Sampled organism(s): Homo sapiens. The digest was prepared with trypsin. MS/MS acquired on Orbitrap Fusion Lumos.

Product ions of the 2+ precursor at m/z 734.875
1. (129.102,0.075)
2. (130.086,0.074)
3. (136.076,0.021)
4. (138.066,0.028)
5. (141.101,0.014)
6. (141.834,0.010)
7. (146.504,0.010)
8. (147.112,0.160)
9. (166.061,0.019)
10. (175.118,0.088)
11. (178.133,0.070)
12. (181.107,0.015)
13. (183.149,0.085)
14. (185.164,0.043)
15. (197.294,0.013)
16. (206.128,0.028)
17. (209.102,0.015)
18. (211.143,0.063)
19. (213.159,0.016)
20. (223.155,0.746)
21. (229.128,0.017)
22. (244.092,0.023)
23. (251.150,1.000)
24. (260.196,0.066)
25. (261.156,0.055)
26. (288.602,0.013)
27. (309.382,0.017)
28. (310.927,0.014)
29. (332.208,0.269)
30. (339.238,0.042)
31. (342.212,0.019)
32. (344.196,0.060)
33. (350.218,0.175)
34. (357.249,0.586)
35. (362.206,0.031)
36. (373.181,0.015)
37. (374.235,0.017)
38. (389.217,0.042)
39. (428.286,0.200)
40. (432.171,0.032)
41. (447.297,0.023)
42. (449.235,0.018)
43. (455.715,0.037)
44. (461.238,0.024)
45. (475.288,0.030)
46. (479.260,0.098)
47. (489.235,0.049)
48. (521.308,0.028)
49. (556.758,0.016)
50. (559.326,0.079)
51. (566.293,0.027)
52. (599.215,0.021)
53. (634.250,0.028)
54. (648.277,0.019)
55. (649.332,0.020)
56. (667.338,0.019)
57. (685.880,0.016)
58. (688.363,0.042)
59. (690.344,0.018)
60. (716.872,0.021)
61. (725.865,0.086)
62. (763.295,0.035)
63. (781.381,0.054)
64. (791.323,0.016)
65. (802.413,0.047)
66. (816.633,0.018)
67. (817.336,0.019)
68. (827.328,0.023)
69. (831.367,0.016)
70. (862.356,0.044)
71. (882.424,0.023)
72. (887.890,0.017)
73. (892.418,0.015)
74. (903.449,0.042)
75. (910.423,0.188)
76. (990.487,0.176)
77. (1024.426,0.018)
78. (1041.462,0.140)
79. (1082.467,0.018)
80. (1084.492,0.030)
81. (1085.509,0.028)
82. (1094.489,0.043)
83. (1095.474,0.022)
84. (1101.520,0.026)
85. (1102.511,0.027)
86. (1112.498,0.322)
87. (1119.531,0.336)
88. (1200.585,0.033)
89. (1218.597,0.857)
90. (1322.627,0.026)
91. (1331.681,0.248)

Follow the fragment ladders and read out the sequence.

Converting the precursor at m/z 734.875 (2+) to neutral mass gives 1467.735 Da.

Here is the y series, read from the C-terminus and starting from water plus a proton (19.018):
y1 147.112: +128.094 = K
y2 260.196: +113.084 = L/I
y3 357.249: +97.053 = P
y4 428.286: +71.037 = A
y5 559.326: +131.040 = M
y6 688.363: +129.037 = E
y7 802.413: +114.050 = N
y8 903.449: +101.036 = T
y9 990.487: +87.038 = S
y10 1119.531: +129.044 = E
y11 1218.597: +99.066 = V
y12 1331.681: +113.084 = L/I
End of the y ladder to MH+: 137.06 = H

b series, reading in from the N-terminus, initial value a proton (1.007):
b2 251.150: +250.143 = possibly H + L/I
b3 350.218: +99.068 = V
b4 479.260: +129.042 = E
b5 566.293: +87.033 = S
b6 667.338: +101.045 = T
b7 781.381: +114.043 = N
b8 910.423: +129.042 = E
b9 1041.462: +131.039 = M
b10 1112.498: +71.036 = A
b12 1322.627: +210.129 = possibly L/I + P
Delta mass, final b ion to full peptide (MH+ minus water): 128.11 = K

Record: peptide HLVESTNEMAPLK, matched; mass 1467.739 Da, calculated. The steps do not tell L from I, so the letters chosen there are not shown by the ladders.

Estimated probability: 99%
Labelled peaks:
147.112: y1
260.196: y2
357.249: y3
428.286: y4
559.326: y5
688.363: y6
802.413: y7
903.449: y8
990.487: y9
1119.531: y10
1218.597: y11
1331.681: y12
251.150: b2
350.218: b3
479.260: b4
566.293: b5
667.338: b6
781.381: b7
910.423: b8
455.715: b8^2+
1041.462: b9
1112.498: b10
556.758: b10^2+
1322.627: b12
129.102: y1-H2O
130.086: y1-NH3
339.238: y3-H2O
1101.520: y10-H2O
1102.511: y10-NH3
1200.585: y11-H2O
332.208: b3-H2O
649.332: b6-H2O
892.418: b8-H2O
1094.489: b10-H2O
1095.474: b10-NH3
223.155: a2
882.424: a8
725.865: p-H2O^2+
183.149: PL-CO internal
185.164: LV-CO internal
211.143: PL internal
213.159: LV internal
244.092: NE internal
432.171: ESTN internal